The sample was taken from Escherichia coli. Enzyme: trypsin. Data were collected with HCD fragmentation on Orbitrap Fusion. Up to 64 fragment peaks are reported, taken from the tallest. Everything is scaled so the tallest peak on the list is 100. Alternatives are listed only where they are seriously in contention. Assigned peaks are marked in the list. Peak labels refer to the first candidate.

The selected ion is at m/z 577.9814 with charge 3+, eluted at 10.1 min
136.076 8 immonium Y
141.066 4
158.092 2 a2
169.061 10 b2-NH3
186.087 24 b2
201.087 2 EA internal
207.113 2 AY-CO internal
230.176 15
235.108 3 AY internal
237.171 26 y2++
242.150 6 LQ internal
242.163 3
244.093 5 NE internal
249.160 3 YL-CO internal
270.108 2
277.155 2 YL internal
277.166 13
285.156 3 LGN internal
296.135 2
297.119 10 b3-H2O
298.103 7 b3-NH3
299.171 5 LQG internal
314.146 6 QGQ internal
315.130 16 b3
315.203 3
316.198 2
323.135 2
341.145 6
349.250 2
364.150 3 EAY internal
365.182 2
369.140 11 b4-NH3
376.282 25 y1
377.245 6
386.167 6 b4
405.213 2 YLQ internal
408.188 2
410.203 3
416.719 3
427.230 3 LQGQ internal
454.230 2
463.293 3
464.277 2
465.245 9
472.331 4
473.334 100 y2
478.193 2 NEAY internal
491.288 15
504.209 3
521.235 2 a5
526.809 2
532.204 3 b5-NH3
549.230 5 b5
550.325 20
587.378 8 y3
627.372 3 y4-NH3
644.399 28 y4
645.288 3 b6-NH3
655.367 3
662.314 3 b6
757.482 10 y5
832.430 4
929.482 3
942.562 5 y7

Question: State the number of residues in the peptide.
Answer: A total of 14 residues.

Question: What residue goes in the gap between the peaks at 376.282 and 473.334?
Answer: The gap comes to 97.052. The residue that fits is proline (P), residue mass 97.053.

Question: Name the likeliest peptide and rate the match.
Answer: ANEAYLQGQLGNPK(+229.16)
Certainty: secure, 99%
Alternative assignments: none in contention

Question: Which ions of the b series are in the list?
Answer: b2, b3, b4, b5 and b6.